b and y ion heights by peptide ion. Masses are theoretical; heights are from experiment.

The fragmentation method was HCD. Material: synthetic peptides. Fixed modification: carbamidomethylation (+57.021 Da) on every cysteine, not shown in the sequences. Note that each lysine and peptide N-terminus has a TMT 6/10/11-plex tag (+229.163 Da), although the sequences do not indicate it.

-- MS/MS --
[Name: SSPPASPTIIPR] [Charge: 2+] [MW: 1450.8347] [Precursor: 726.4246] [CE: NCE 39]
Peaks
[175.119,210] (y1)
[272.172,599] (y2)
[317.202,859] (b1)
[348.724,20] (y6++)
[385.256,140] (y3)
[404.234,999] (b2)
[476.285,60] (y9++)
[498.340,80] (y4)
[501.287,30] (b3)
[524.811,230] (y10++)
[599.388,30] (y5)
[669.377,260] (b5)
[696.440,250] (y6)
[756.409,549] (b6)
[783.472,120] (y7)
[854.509,80] (y8)
[951.562,330] (y9)
[954.509,220] (b8)
[1048.615,679] (y10)
[1067.593,130] (b9)
[1135.647,240] (y11)
[1180.677,50] (b10)

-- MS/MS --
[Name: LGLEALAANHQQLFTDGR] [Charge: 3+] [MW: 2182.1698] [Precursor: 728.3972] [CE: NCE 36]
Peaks
[175.119,70] (y1)
[232.140,999] (y2)
[343.254,120] (b1)
[347.167,160] (y3)
[448.215,60] (y4)
[513.360,60] (b3)
[551.275,120] (y9++)
[595.283,200] (y5)
[610.353,260] (b10++)
[642.402,300] (b4)
[674.383,370] (b11++)
[708.367,280] (y6)
[713.440,609] (b5)
[738.412,260] (b12++)
[826.524,380] (b6)
[836.426,270] (y7)
[897.561,350] (b7)
[964.485,340] (y8)
[968.598,230] (b8)
[976.526,50] (b16++)
[1082.641,300] (b9)
[1101.544,110] (y9)
[1215.587,60] (y10)
[1286.624,50] (y11)

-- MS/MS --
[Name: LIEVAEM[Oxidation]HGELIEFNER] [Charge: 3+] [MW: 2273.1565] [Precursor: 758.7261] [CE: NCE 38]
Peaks
[175.119,460] (y1)
[343.254,420] (b1)
[418.204,80] (y3)
[456.338,290] (b2)
[565.273,380] (y4)
[584.815,50] (b8++)
[585.381,699] (b3)
[613.326,130] (b9++)
[622.307,330] (y10++)
[677.847,210] (b10++)
[684.449,709] (b4)
[694.315,400] (y5)
[734.389,100] (b11++)
[755.486,689] (b5)
[807.400,420] (y6)
[855.453,40] (b13++)
[884.529,889] (b6)
[920.484,460] (y7)
[1031.564,170] (b7)
[1049.526,280] (y8)
[1050.530,130] (b16++)
[1106.548,999] (y9)
[1243.607,170] (y10)